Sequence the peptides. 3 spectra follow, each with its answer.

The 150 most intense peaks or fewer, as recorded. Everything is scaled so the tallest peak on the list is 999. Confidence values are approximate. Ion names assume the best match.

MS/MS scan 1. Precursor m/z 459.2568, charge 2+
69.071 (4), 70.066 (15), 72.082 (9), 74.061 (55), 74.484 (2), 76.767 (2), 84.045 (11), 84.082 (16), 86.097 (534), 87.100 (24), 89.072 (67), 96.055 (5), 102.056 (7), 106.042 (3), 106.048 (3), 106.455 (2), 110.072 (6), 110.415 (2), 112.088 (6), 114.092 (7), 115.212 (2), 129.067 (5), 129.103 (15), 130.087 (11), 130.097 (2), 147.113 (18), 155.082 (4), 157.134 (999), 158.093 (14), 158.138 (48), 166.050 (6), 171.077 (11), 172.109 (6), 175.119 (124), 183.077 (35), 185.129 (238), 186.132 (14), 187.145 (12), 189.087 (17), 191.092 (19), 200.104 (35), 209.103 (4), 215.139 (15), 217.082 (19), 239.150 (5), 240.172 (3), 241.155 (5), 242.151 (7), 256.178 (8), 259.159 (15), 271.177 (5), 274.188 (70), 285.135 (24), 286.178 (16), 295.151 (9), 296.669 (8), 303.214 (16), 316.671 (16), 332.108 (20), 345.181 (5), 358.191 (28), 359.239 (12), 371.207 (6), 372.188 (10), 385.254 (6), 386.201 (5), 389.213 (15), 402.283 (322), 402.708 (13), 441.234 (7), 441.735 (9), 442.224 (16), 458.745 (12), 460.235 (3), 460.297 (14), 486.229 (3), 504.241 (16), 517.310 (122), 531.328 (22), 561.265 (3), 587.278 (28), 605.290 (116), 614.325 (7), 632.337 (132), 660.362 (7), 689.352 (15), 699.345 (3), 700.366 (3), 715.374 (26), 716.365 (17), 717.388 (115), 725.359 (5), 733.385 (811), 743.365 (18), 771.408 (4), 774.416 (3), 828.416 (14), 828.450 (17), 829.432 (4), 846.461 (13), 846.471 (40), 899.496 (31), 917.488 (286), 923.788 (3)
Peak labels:
y1 147.113
y2 303.214
y3 402.283
y4 517.310
y4 2+ 259.159
y5 632.337
y5 2+ 316.671
y6 733.385
y7 846.471
b2 185.129
b3 286.178
b7 771.408
b7 2+ 386.201
y1-H2O 129.103
y1-NH3 130.087
y3-NH3 385.254
y5-H2O 614.325
y6-H2O 715.374
y6-NH3 716.365
y6-H2O 2+ 358.191
a2 157.134
int. IT-CO 187.145
int. TD-CO 189.087
int. IT 215.139
int. TD 217.082
int. VR 256.178
int. TDD 332.108
int. DVR 371.207
int. DDVR 486.229
V immonium 72.082
T immonium 74.061
K-NH3 immonium 84.082
L/I immonium 86.097
R-NH3 immonium 112.088
L/I immonium isotope 87.100
a2 isotope 158.138
b2 isotope 186.132
Ranked matches:
1. AITDDVRK - almost certain
Formula: C38H68N12O14; Calculated mass: 916.4978 Da; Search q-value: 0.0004; Residues whose order the peaks leave open: none

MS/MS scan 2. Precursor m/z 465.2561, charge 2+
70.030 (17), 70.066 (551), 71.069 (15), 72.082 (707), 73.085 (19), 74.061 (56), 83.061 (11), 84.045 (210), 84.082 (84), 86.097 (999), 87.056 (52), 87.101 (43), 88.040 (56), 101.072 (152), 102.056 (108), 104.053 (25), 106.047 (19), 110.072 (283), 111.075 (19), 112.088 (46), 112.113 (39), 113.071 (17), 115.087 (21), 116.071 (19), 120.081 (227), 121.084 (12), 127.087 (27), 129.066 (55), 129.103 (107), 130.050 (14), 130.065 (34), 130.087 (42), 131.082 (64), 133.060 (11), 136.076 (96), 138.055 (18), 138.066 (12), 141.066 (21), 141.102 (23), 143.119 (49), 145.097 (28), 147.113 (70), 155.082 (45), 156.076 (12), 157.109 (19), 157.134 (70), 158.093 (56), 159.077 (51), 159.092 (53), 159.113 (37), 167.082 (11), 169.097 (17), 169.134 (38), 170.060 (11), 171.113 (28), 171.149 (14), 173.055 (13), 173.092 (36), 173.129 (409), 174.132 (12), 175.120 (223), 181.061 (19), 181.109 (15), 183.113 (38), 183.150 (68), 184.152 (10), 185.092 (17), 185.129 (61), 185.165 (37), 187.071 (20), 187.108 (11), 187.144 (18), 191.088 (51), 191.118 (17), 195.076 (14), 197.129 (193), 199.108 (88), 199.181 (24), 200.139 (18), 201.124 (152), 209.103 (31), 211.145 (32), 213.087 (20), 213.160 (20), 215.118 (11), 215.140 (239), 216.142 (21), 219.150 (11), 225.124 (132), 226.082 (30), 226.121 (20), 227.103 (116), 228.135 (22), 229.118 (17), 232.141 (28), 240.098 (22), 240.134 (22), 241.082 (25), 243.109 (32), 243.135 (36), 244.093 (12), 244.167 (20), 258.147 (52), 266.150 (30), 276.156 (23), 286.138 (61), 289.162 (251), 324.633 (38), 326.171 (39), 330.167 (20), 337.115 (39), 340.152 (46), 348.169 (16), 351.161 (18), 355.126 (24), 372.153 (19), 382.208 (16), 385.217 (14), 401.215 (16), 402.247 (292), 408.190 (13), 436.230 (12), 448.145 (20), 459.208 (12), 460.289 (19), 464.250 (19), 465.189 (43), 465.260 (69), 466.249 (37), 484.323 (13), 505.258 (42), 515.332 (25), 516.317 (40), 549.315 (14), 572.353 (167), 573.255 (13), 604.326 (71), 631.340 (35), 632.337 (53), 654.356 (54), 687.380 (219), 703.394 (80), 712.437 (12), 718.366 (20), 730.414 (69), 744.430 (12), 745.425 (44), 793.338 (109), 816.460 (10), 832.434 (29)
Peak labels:
y1 175.120
y2 232.141
y3 289.162
y4 402.247
y5 515.332
y6 572.353
y7 687.380
b2 243.135
y1-H2O 157.109
y1-NH3 158.093
y4-NH3 385.217
b2-H2O 225.124
b3-H2O 340.152
a1 102.056
a2 215.140
a3 330.167
precursor 2+ 465.260
int. LGG 228.135
int. LDG 286.138
E-H2O immonium 84.045
L/I immonium 86.097
D immonium 88.040
R-NH3 immonium 112.088
L/I immonium isotope 87.101
a2 isotope 216.142
Ranked matches:
1. ELDGLLGGR - almost certain
Formula: C39H68N12O14; Calculated mass: 928.4978 Da; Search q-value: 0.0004; Residues whose order the peaks leave open: E1-L2

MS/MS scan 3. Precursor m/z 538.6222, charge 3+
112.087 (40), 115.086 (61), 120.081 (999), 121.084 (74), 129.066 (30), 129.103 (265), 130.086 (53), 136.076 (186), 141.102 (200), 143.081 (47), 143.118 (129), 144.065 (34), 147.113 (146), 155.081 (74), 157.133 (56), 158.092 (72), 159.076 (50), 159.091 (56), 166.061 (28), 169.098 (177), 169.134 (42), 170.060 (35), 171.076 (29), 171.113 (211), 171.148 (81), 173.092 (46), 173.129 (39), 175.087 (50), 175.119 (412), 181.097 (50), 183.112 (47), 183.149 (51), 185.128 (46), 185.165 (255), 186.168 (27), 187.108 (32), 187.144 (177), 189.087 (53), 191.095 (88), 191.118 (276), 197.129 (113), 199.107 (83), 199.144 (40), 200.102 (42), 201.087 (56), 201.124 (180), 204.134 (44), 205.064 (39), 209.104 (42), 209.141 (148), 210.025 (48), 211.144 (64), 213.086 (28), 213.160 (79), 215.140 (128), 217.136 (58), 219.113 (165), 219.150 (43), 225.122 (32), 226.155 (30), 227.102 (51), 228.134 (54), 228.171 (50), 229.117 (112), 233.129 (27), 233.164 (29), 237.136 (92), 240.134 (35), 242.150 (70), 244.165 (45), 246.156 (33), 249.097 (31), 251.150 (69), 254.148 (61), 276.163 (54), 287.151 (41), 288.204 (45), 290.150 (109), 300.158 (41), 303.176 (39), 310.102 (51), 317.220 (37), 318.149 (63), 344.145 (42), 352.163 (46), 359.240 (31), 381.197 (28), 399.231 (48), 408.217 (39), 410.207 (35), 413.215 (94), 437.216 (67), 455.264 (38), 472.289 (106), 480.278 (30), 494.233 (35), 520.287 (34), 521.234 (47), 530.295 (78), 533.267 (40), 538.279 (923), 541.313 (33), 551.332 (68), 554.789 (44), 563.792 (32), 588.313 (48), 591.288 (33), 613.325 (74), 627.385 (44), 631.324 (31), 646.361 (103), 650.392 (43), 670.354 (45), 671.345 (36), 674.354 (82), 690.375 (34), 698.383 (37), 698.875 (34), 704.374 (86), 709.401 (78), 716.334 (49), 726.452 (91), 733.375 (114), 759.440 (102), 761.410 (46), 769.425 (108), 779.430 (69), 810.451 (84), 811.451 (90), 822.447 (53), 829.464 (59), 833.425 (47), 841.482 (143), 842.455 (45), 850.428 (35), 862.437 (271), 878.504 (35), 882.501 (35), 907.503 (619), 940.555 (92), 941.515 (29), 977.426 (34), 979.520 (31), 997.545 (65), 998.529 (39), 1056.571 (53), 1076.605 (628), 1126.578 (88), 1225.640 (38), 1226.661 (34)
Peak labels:
y1 147.113
y3 413.215
y4 541.313
y5 670.354
y6 769.425
y7 882.501
y9 1126.578
y9 2+ 563.792
y10 1225.640
y10 2+ 613.325
y12 2+ 698.383
b2 219.113
b3 290.150
y1-H2O 129.103
y1-NH3 130.086
y8-H2O 979.520
y9-H2O 2+ 554.789
a2 191.118
int. AAV 242.150
int. VED 344.145
F immonium 120.081
F immonium isotope 121.084
Ranked matches:
1. FAAVVEDIVEKHEK - almost certain
Formula: C73H116N18O23; Calculated mass: 1612.8461 Da; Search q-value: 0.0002; Residues whose order the peaks leave open: F1-A2, E6-D7, H12-E13

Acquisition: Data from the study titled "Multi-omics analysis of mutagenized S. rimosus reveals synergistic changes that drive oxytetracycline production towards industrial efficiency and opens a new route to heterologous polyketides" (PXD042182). The biological source of the sample is Streptomyces rimosus subsp. rimosus. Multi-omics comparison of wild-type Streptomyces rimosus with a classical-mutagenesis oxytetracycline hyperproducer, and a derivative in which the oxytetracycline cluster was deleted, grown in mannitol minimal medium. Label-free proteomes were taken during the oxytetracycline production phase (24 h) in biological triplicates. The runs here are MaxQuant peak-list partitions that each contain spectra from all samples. Protease for the digest: trypsin. The data come from Q Exactive HF. Processing: isotope clusters collapsed and converted to charge 1; other peaks left as measured.